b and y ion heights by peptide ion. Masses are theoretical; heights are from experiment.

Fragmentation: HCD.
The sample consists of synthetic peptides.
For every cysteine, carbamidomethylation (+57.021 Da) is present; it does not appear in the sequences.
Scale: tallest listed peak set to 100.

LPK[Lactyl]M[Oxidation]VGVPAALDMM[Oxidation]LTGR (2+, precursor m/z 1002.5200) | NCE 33
175.119	5	y1
211.144	8	b2
232.140	5	y2
333.188	4	y3
411.260	44	b3
446.272	5	y4
558.296	27	b4
593.308	2	y5
596.297	2	y11 2+
657.364	11	b5
714.385	12	b6
724.348	14	y6
813.454	16	b7
839.375	4	y7
945.978	2	y17 2+
952.459	3	y8
981.544	1	b9
1023.496	5	y9
1094.533	3	y10
1165.665	1	b11
1191.586	100	y11
1290.654	6	y12
1347.676	26	y13
1446.744	12	y14
1593.780	4	y15
1793.896	1	y16

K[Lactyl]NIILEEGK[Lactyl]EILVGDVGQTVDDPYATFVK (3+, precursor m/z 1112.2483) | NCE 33
147.113	10	y1
197.128	3	y3 2+
246.181	12	y2
315.166	35	b2
393.250	17	y3
428.250	65	b3
485.266	2	b8 2+
494.297	22	y4
541.334	33	b4
565.334	14	y5
585.324	12	b9 2+
649.846	9	b10 2+
654.419	17	b5
706.388	6	b11 2+
728.398	3	y6
762.930	3	b12 2+
770.388	2	y14 2+
783.461	23	b6
825.451	100	y7
912.504	18	b7
940.477	21	y8
969.525	10	b8
1055.504	38	y9
1154.573	27	y10
1169.641	16	b9
1255.620	33	y11
1298.684	47	b10
1383.679	5	y12
1411.768	16	b11
1440.701	38	y13
1524.852	5	b12
1539.769	6	y14
1623.920	2	b13
1654.796	3	y15
1711.817	13	y16
1810.886	3	y17

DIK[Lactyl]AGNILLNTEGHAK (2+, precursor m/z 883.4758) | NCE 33
147.113	6	y1
218.150	10	y2
229.118	18	b2
355.209	14	y3
412.230	38	y4
429.234	100	b3
500.271	17	b4
541.273	17	y5
557.293	6	b5
633.844	2	y12 2+
642.321	22	y6
671.336	10	b6
756.363	52	y7
769.420	9	y14 2+
784.420	26	b7
869.448	64	y8
897.504	4	b8
982.532	97	y9
1095.616	30	y10
1209.659	25	y11
1266.680	93	y12
1337.717	97	y13
1537.833	10	y14
1548.802	2	b14

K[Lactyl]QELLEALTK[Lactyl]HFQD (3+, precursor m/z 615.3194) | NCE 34
134.045	22	y1
262.103	9	y2
286.158	1	b4 2+
329.182	62	b2
342.700	6	b5 2+
407.221	6	b6 2+
409.172	6	y3
424.201	4	y6 2+
458.225	81	b3
480.743	2	y7 2+
546.231	56	y4
549.806	1	b9 2+
571.309	100	b4
637.325	1	y10 2+
684.393	46	b5
718.393	4	b11 2+
746.347	30	y5
813.435	46	b6
847.394	59	y6
884.472	31	b7
960.479	23	y7
997.556	2	b8
1031.516	15	y8
1160.558	5	y9

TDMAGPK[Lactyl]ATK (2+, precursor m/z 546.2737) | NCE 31
147.113	30	y1
217.082	91	b2
248.160	8	y2
319.198	18	y3
348.122	23	b3
372.716	8	y7 2+
387.179	1	b7 2+
419.159	1	b4
438.236	10	y8 2+
473.221	1	b9 2+
476.181	1	b5
519.314	6	y4
573.234	1	b6
616.366	28	y5
673.388	100	y6
744.425	78	y7
875.466	63	y8
990.492	5	y9

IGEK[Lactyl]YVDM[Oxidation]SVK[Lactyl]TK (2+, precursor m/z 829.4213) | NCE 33
147.113	24	y1
171.113	30	b2
248.160	40	y2
300.155	19	b3
448.277	100	y3
500.271	44	b4
547.345	17	y4
579.789	4	y9 2+
634.377	28	y5
663.335	11	b5
679.847	9	y10 2+
762.403	5	b6
781.412	27	y6
877.430	6	b7
896.439	82	y7
995.508	90	y8
1111.498	4	b9
1158.571	93	y9
1358.687	11	y10
1544.751	8	y12

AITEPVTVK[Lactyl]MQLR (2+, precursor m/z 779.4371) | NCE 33
175.119	20	y1
185.128	18	b2
286.176	11	b3
288.203	3	y2
415.219	2	b4
416.262	4	y3
423.747	1	y6 2+
474.271	1	y7 2+
547.302	9	y4
572.331	13	y9 2+
611.340	1	b6
747.418	19	y5
846.487	13	y6
947.534	40	y7
1046.603	12	y8
1143.655	100	y9
1272.698	8	y10
1373.746	13	y11

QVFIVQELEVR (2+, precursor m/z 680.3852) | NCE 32
175.119	100	y1
228.134	55	b2
274.187	28	y2
375.203	32	b3
387.211	11	y6 2+
403.230	11	y3
436.745	6	y7 2+
488.287	15	b4
493.287	1	y8 2+
516.314	34	y4
587.355	3	b5
616.356	10	y10 2+
645.357	36	y5
773.415	69	y6
872.484	91	y7
957.540	5	b8
985.568	30	y8
1132.636	70	y9
1231.704	4	y10

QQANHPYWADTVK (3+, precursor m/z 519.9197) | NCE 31
147.113	100	y1
246.181	13	y2
257.124	6	b2
347.229	34	y3
360.190	3	y6 2+
420.193	14	b7 2+
441.721	1	y7 2+
462.256	34	y4
490.248	67	y8 2+
558.777	13	y9 2+
579.263	14	b5
606.265	7	b10 2+
615.799	13	y10 2+
651.317	37	y11 2+
656.789	3	b11 2+
715.347	9	y12 2+
719.372	72	y6
882.436	36	y7
979.488	52	y8
1025.459	1	b8

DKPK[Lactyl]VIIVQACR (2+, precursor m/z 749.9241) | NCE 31
175.119	100	y1
244.129	37	b2
373.703	1	y6 2+
479.779	1	y8 2+
483.305	1	b8 2+
534.245	3	y4
541.298	14	b4
547.334	4	b9 2+
753.451	4	b6
859.482	34	y7
965.603	1	b8

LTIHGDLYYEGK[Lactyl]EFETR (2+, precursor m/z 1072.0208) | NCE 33
175.119	42	y1
215.139	34	b2
276.167	38	y2
405.209	5	y3
465.282	19	b4
522.303	6	b5
552.278	19	y4
637.330	33	b6
681.320	11	y5
750.414	12	b7
881.436	7	y6
908.413	53	y14 2+
913.478	10	b8
938.458	54	y7
964.955	3	y15 2+
1015.479	4	y16 2+
1067.500	38	y8
1076.541	5	b9
1205.584	5	b10
1230.564	63	y9
1393.627	61	y10
1506.711	38	y11
1621.738	28	y12
1678.760	100	y13
1815.818	16	y14